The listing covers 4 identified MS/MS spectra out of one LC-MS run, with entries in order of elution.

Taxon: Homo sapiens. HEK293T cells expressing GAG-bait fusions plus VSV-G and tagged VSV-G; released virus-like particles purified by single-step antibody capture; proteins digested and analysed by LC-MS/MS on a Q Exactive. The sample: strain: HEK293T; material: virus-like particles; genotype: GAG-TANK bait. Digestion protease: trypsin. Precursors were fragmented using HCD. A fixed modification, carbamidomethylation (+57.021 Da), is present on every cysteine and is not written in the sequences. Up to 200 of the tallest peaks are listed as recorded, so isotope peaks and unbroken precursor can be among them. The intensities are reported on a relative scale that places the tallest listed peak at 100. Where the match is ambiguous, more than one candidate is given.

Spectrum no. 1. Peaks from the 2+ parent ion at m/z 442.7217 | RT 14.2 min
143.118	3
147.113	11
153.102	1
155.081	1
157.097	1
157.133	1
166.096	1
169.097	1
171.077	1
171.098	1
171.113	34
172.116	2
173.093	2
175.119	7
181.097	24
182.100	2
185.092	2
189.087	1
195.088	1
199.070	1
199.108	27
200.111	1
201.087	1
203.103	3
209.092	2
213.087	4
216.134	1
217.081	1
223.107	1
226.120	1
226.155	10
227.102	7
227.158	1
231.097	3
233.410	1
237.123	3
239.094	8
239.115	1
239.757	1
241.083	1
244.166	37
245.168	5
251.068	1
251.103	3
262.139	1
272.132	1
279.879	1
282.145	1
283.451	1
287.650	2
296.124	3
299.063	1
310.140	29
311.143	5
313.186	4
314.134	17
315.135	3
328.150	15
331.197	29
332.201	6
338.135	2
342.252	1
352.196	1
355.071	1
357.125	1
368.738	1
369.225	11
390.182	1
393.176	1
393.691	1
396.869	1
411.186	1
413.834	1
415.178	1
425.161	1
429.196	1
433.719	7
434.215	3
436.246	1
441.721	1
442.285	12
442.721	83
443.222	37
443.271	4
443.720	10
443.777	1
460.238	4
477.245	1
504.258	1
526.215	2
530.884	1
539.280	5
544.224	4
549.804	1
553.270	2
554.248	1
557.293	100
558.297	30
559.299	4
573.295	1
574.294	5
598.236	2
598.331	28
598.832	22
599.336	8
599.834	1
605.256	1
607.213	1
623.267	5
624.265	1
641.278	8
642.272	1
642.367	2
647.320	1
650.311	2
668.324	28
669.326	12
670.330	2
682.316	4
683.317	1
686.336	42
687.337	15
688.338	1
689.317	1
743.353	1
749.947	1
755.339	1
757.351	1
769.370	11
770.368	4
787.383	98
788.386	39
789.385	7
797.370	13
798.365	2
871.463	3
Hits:
1. PTEPESPK (0.99)
Ion assignments: y_1 147.113 | int(SP-CO) 157.097 | a_2 171.113 | a_2 M+1 172.116 | b_2-H2O 181.097 | b_2-H2O M+1 182.100 | int(SP) 185.092 | int(ES-CO) 189.087 | int(ES-H2O) 199.070 | b_2 199.108 | b_2 M+1 200.111 | int(TE-CO) 203.103 | int(EP-H2O) 209.092 | int(TE-H2O) 213.087 | int(ES) 217.081 | y_2-H2O 226.155 | int(EP) 227.102 | y_2-H2O M+1 227.158 | int(TE) 231.097 | y_2 244.166 | y_2 M+1 245.168 | int(PES-H2O) 296.124 | b_3-H2O 310.140 | b_3-H2O M+1 311.143 | y_3-H2O 313.186 | int(PES) 314.134 | int(PES) M+1 315.135 | b_3 328.150 | y_3 331.197 | y_3 M+1 332.201 | int(PESP) 411.186 | p-H2O(2+) 433.719 | p(2+) 442.721 | p(2+) M+1 443.222 | p(2+) M+2 443.720 | y_4 460.238 | y_5-H2O 539.280 | b_5 554.248 | y_5 557.293 | y_5 M+1 558.297 | y_5 M+2 559.299 | b_6-H2O 623.267 | b_6-H2O M+1 624.265 | b_6 641.278 | y_6-H2O 668.324 | y_6-H2O M+1 669.326 | y_6-H2O M+2 670.330 | y_6 686.336 | y_6 M+1 687.337 | y_6 M+2 688.338 | y_7-H2O 769.370 | y_7-H2O M+1 770.368 | y_7 787.383 | y_7 M+1 788.386 | y_7 M+2 789.385

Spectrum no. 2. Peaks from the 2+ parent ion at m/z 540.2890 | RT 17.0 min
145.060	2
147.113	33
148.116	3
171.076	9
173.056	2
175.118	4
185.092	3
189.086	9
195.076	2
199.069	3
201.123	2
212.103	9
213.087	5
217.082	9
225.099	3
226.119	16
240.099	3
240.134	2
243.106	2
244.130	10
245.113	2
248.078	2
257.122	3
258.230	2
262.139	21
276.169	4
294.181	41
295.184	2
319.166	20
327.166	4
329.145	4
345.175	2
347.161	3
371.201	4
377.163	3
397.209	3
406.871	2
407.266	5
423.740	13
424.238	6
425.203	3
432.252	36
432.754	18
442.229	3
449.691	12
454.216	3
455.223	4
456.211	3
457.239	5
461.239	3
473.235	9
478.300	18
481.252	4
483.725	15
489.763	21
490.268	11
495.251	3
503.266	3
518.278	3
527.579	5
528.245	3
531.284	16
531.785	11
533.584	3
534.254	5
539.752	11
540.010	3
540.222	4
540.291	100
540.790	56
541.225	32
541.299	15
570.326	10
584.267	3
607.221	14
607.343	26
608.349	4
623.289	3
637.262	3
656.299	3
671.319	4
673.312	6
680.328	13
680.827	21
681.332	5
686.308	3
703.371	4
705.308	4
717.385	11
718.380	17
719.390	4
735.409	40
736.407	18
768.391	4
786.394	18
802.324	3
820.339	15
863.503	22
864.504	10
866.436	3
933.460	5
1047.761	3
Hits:
1. TDKQEALFK (0.99)
Ion assignments: y_1 147.113 | y_1 M+1 148.116 | a_2 189.086 | b_2-H2O 199.069 | b_2 217.082 | int(DK) 244.130 | y_2-H2O 276.169 | y_2 294.181 | y_2 M+1 295.184 | b_3-H2O 327.166 | int(QEA) 329.145 | b_3 345.175 | y_3 407.266 | y_7-NH3(2+) 423.740 | y_7-NH3(2+) M+1 424.238 | y_7(2+) 432.252 | y_7(2+) M+1 432.754 | int(QEAL) 442.229 | b_4-H2O 455.223 | b_4-NH3 456.211 | int(KQEA) 457.239 | int(EALF) 461.239 | b_4 473.235 | y_4 478.300 | y_8-NH3(2+) 481.252 | y_8(2+) 489.763 | y_8(2+) M+1 490.268 | p-H2O(2+) 531.284 | p-H2O(2+) M+1 531.785 | p(2+) 540.291 | p(2+) M+1 540.790 | b_5-H2O 584.267 | y_5 607.343 | y_5 M+1 608.349 | b_6-NH3 656.299 | b_6 673.312 | y_6-H2O 717.385 | y_6-NH3 718.380 | y_6-NH3 M+1 719.390 | y_6 735.409 | y_6 M+1 736.407 | b_7-H2O 768.391 | b_7 786.394 | y_7 863.503 | y_7 M+1 864.504 | b_8 933.460

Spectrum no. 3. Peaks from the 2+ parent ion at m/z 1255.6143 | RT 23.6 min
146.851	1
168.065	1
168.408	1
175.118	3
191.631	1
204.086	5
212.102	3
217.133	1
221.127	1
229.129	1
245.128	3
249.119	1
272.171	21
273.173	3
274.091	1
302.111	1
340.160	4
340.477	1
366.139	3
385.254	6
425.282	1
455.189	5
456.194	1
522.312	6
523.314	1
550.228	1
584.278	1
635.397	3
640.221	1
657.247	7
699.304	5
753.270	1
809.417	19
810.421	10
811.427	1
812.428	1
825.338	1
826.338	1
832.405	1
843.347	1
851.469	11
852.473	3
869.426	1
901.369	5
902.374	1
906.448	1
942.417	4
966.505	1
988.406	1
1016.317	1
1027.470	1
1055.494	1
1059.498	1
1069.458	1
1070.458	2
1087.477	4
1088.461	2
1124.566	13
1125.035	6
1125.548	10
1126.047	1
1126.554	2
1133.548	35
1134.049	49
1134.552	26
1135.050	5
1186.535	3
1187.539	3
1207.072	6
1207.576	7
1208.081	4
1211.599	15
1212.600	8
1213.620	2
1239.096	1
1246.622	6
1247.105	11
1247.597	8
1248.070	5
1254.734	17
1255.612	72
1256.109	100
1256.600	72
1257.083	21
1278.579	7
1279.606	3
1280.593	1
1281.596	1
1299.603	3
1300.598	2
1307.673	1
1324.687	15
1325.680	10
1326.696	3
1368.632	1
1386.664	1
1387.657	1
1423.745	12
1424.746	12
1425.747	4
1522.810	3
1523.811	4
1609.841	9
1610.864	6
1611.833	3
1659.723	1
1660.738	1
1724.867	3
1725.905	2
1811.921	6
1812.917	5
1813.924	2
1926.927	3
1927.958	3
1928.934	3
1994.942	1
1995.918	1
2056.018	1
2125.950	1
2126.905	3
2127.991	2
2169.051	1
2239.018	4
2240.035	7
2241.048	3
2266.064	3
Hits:
1. PFPNQDSDSVVLSGTDSELHIPR (0.99)
Ion assignments: y_1 175.118 | int(PN) 212.102 | a_2 217.133 | b_2 245.128 | y_2 272.171 | y_2 M+1 273.173 | int(PNQ) 340.160 | y_3 385.254 | int(PNQD) 455.189 | int(PNQD) M+1 456.194 | y_4 522.312 | y_4 M+1 523.314 | b_5 584.278 | y_5 635.397 | int(PNQDSD) 657.247 | b_6 699.304 | y_7 851.469 | y_7 M+1 852.473 | b_8 901.369 | b_8 M+1 902.374 | y_17(2+) 906.448 | y_8 966.505 | b_9 988.406 | b_10-H2O 1069.458 | b_10-NH3 1070.458 | b_10 1087.477 | y_10 1124.566 | y_21-NH3(2+) 1125.035 | y_21(2+) 1133.548 | y_21(2+) M+1 1134.049 | y_21(2+) M+2 1134.552 | y_21(2+) M+3 1135.050 | b_11 1186.535 | b_11 M+1 1187.539 | y_22(2+) 1207.072 | y_22(2+) M+1 1207.576 | y_22(2+) M+2 1208.081 | y_11 1211.599 | y_11 M+1 1212.600 | p-H2O(2+) 1246.622 | p-NH3(2+) 1247.105 | p-NH3(2+) M+1 1247.597 | p(2+) 1255.612 | p(2+) M+1 1256.109 | b_12 1299.603 | b_12 M+1 1300.598 | y_12-NH3 1307.673 | y_12 1324.687 | y_12 M+1 1325.680 | b_13-H2O 1368.632 | b_13 1386.664 | b_13 M+1 1387.657 | y_13 1423.745 | y_13 M+1 1424.746 | y_13 M+2 1425.747 | y_14 1522.810 | y_14 M+1 1523.811 | y_15 1609.841 | b_16 1659.723 | b_16 M+1 1660.738 | y_16 1724.867 | y_17 1811.921 | y_17 M+1 1812.917 | y_17 M+2 1813.924 | y_18 1926.927 | b_20 2125.950 | y_20 2169.051 | b_21 2239.018 | b_21 M+1 2240.035 | b_21 M+2 2241.048 | y_21 2266.064

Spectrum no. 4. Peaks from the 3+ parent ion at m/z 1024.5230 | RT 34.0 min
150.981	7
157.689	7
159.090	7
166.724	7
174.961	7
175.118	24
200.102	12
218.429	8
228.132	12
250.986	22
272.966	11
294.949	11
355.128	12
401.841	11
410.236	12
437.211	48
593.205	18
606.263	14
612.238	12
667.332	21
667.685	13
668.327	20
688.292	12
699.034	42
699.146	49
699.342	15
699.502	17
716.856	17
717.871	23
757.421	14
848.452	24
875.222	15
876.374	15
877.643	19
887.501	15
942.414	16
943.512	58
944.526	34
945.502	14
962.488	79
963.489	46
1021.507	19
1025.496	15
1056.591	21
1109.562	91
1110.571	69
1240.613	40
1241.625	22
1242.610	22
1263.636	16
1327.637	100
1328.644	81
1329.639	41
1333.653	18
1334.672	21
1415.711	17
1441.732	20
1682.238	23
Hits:
1. GIGTVTFEQSIEAVQAISMFNGQLLFDR (0.90)
Ion assignments: y_1 175.118 | int(QA) 200.102 | b_3 228.132 | b_5-H2O 410.236 | y_3 437.211 | y_7 848.452 | y_8 962.488 | y_8 M+1 963.489 | y_9 1109.562 | y_9 M+1 1110.571 | y_10 1240.613 | y_10 M+1 1241.625 | y_11 1327.637 | y_11 M+1 1328.644 | y_11 M+2 1329.639 | b_13 1333.653